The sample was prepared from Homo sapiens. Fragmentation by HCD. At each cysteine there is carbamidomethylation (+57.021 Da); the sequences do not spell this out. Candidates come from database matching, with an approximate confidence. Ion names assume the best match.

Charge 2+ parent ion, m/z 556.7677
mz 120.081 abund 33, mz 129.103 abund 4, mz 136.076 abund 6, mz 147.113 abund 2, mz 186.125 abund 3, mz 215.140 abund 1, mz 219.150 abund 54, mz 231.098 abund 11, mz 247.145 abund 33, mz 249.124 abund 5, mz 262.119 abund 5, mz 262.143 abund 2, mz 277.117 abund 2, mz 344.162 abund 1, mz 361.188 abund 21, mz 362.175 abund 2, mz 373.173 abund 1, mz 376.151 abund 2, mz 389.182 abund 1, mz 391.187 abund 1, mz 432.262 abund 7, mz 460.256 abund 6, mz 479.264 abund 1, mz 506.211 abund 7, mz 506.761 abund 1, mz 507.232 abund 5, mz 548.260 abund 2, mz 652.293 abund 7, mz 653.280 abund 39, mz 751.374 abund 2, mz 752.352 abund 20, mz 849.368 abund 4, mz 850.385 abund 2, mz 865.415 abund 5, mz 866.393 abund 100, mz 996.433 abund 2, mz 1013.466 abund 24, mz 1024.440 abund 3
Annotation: y(1) at 147.113; y(2) at 262.143; y(3) at 391.187; y(4) at 506.211; y(5) at 653.280; y(6) at 752.352; y(7) at 866.393; y(8) at 1013.466; y(8)(2+) at 507.232; b(2) at 247.145; b(3) at 361.188; b(4) at 460.256; y(1)-18 at 129.103; y(3)-18 at 373.173; y(7)-17 at 849.368; y(8)-17 at 996.433; b(3)-17 at 344.162; a(2) at 219.150; a(4) at 432.262; precursor-17(2+) at 548.260; int. FN at 262.119; int. VFD at 362.175; immonium F at 120.081
Peptide: VFNVFDEN(+0.98)K 0.99
Formula: C51H73N11O17
Explained intensity: 88%
Backbone bonds with an ion: 8 of 8
Protein match: Neuronal calcium sensor 1 (NCS1, P62166)
Neutral mass: 1111.521 Da